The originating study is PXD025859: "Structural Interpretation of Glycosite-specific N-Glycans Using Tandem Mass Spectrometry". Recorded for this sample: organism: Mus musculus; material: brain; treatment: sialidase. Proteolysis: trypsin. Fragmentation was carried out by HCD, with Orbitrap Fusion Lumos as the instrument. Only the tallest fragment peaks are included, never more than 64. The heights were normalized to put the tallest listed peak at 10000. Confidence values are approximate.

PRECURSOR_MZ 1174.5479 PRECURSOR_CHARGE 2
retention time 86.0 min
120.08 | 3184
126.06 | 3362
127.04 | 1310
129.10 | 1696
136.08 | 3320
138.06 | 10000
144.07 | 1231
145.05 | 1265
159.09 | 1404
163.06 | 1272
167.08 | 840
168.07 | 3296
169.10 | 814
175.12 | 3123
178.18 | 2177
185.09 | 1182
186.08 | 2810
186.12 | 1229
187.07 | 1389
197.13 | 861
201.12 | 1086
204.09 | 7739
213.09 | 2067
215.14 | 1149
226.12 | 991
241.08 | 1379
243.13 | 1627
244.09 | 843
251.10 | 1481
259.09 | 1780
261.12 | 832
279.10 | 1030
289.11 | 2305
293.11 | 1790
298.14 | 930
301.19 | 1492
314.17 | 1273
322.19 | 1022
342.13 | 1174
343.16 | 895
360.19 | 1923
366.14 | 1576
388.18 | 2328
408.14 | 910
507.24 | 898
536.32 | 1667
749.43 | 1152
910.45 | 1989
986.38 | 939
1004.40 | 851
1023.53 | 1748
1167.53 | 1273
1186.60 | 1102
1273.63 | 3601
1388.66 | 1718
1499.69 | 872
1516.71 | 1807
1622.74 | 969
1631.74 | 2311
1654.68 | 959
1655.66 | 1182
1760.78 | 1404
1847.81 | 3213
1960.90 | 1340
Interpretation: SSNVLSEDQDSYLC(cam)N(deam)VTLFR
Estimated probability: 0.95
Modified residues: carbamidomethylation on C14 and deamidation on N15
Molecular formula: C99H154N26O38S
Cleavages seen: 14 of 19
Peaks accounted for: y10 1273.63, immonium Y 136.08, y15 1847.81, immonium F 120.08, y1 175.12, b4 388.18, y13 1631.74, b3 289.11, y7 910.45, a4 360.19, y12 1516.71, y8 1023.53, y11 1388.66, y4 536.32, y14 1760.78, y16 1960.90, y9 1186.60, y2 322.19, y12-NH3 1499.69, a3 261.12